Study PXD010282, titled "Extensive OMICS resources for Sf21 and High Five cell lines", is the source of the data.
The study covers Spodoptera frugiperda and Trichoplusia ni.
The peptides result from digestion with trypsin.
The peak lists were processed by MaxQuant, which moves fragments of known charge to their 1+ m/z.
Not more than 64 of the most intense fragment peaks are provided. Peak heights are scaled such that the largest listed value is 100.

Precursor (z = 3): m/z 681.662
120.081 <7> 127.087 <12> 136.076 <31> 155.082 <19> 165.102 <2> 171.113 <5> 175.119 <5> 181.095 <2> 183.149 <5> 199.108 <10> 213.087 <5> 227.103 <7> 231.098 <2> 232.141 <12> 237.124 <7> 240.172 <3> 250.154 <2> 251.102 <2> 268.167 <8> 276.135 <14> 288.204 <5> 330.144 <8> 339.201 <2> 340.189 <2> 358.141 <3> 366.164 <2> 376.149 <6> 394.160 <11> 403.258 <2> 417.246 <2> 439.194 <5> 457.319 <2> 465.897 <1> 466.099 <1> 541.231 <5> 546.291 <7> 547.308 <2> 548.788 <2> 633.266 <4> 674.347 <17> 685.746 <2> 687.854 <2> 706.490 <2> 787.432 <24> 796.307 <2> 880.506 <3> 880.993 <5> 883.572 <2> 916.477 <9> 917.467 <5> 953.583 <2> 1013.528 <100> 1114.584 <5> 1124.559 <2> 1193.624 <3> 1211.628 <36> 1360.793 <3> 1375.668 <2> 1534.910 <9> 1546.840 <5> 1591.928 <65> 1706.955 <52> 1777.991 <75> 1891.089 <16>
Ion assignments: {"y1 +R": 175.119, "y2 +L": 288.204, "y3 +E": 417.246, "y4 +E": 546.291, "y5 +Q": 674.347, "y6 +L": 787.432, "y7 +E": 916.477, "y8 +P": 1013.528, "y9 +T": 1114.584, "y10 +P": 1211.628, "y11++ +Y": 687.854, "b2 +(ac)-ST": 231.098, "b3 +Y": 394.160, "b4 +F": 541.231, "y9-H2O++": 548.788, "y10-H2O": 1193.624, "b2-H2O": 213.087, "b3-H2O": 376.149, "a3": 366.164, "int(PT-CO)": 171.113, "int(PT)": 199.108, "int(PE)": 227.103, "int(FQ)": 276.135, "int(PEL)": 340.189, "Imm-F": 120.081, "Imm-Y": 136.076}
Best hit: (ac)-STYFQYPTPELQEELR
P(correct): 99%
Other contenders: nothing close
Modified residues: acetylation on the N-terminus
Matched intensity: 48%
Bonds covered: 14 of 15
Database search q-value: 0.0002
Precursor neutral mass: 2041.964 Da
Order not fixed by the main ion series: S1-T2